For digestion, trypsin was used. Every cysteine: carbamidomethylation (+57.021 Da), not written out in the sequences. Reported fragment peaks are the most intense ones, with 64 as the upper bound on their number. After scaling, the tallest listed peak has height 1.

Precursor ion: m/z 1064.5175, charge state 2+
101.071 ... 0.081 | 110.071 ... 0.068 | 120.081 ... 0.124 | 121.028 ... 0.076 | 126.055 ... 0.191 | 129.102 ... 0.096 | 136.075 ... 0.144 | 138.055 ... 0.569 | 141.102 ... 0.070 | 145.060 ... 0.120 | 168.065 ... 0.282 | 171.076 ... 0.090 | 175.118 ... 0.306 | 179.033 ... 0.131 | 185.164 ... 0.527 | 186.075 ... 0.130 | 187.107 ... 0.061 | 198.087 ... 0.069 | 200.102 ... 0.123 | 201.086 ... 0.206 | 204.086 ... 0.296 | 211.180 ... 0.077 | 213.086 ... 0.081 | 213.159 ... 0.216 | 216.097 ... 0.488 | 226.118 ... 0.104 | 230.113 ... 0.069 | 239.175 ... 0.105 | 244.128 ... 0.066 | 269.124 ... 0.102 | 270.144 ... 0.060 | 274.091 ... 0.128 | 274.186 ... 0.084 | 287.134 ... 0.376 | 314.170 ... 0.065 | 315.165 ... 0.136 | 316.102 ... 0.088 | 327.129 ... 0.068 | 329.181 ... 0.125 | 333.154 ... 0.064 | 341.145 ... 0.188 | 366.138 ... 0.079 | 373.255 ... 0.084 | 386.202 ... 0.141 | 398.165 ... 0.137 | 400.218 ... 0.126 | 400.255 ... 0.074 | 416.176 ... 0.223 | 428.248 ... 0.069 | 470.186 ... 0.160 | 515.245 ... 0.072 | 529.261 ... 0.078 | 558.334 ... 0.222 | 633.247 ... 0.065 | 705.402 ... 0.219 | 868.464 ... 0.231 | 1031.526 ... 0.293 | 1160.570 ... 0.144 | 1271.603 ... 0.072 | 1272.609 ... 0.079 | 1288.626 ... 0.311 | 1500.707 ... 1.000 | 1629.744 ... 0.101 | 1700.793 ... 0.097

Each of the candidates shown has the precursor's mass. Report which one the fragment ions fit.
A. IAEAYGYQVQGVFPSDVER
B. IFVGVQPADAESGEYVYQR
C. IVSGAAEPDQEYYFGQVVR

The answer is C, IVSGAAEPDQEYYFGQVVR.

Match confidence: high
Fragment ions:
Imm-Q: 101.071
Imm-F: 120.081
Imm-Y: 136.075
SG internal: 145.060
y1: 175.118
a2: 185.164
VS internal: 187.107
SGA-H2O internal: 198.087
GAA internal: 200.102
AE internal: 201.086
PD internal: 213.086
b2: 213.159
SGA internal: 216.097
VSG-H2O internal: 226.118
VSG internal: 244.128
y2: 274.186
SGAA internal: 287.134
VSGA internal: 315.165
FGQ internal: 333.154
PDQ internal: 341.145
y3: 373.255
a5: 400.255
b5: 428.248
EPDQ internal: 470.186
y5: 558.334
PDQEY internal: 633.247
y6: 705.402
y7: 868.464
y8: 1031.526
y9: 1160.570
y10-NH3: 1271.603
y10-NH3 isotope: 1272.609
y10: 1288.626
y12: 1500.707
y13: 1629.744
y14: 1700.793